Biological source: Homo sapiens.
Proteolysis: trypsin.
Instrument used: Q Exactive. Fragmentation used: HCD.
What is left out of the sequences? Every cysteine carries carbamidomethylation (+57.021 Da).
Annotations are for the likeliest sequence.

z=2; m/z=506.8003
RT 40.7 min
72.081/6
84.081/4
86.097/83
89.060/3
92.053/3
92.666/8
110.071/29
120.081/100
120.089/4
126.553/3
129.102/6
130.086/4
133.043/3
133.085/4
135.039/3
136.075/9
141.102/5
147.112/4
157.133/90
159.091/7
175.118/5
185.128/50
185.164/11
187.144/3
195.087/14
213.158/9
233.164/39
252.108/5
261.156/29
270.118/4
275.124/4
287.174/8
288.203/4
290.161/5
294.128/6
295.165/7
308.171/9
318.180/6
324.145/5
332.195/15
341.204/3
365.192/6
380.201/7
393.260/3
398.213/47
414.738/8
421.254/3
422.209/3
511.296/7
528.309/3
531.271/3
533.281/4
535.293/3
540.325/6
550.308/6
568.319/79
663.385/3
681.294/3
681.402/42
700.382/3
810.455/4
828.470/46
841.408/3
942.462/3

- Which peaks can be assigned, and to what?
  147.112 y1; 261.156 y3; 398.213 y4; 511.296 y5; 568.319 y6; 681.402 y7; 341.204 y7++; 828.470 y8; 414.738 y8++; 185.128 b2; 332.195 b3; 129.102 y1-H2O; 130.086 y1-NH3; 380.201 y4-H2O; 157.133 a2; 195.087 internal HG; 252.108 internal HGG; 308.171 internal GIH; 318.180 internal FLG; 365.192 internal GIHG; 421.254 internal LGIH; 84.081 Imm-K-NH3; 86.097 Imm-L/I; 110.071 Imm-H; 120.081 Imm-F

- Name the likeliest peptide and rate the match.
  ALFLGIHGGK
Match confidence: secure